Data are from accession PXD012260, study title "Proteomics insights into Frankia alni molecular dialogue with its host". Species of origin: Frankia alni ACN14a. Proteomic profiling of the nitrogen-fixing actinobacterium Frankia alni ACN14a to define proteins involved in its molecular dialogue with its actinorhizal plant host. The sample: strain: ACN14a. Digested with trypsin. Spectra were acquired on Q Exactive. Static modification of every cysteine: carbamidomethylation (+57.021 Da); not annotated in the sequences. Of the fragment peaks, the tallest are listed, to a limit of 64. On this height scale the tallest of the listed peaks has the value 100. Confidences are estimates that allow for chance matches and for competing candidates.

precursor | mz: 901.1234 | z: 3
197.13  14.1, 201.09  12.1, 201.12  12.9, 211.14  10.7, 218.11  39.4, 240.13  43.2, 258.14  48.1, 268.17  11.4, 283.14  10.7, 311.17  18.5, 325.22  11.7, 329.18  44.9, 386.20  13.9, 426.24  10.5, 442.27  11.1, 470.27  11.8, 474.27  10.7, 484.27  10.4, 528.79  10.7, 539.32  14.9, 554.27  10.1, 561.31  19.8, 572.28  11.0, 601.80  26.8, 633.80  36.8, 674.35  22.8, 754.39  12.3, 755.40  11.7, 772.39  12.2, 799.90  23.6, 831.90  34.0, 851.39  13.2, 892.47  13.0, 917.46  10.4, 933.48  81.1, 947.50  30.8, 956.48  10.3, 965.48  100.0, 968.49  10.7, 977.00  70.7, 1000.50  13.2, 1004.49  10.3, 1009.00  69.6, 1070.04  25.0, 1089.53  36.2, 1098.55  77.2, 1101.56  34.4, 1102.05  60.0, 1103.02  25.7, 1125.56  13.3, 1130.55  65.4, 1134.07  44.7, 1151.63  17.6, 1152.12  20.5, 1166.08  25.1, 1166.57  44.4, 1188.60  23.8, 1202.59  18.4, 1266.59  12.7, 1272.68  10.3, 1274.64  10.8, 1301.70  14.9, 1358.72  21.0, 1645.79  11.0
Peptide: IGSLAGWSPAVPLADGM[Oxidation]DRTESWLR
Confidence: 90%
Runners-up: -
Formula: C119H185N33O37S; Theoretical neutral mass: 2700.3330 Da; Precursor mass error: +5.7 ppm; Bonds covered: 10 of 24; Observed mass: 2700.348 Da; Stretches of unproven order: I1-S3, P9-V11, P12-D15, G16-D18, R19-E21, S22-R25
Marked peaks: b3-18 240.13, b3 258.14, int. PAV 268.17, int. GSLA 329.18, b5 442.27, y4 561.31, y10-64^2 601.80, y10^2 633.80, b8-18 754.39, b8 772.39, y14-64^2 799.90, y14^2 831.90, y17-64^2 933.48, y7 947.50, y17-18^2 956.48, y17^2 965.48, y18-64^2 977.00, y18^2 1009.00, y19-64^2 1070.04, y20-64^2 1098.55, y19^2 1102.05, y20^2 1130.55, y21-64^2 1134.07, y21^2 1166.08, y10-64 1202.59, y10 1266.59, y14-17 1645.79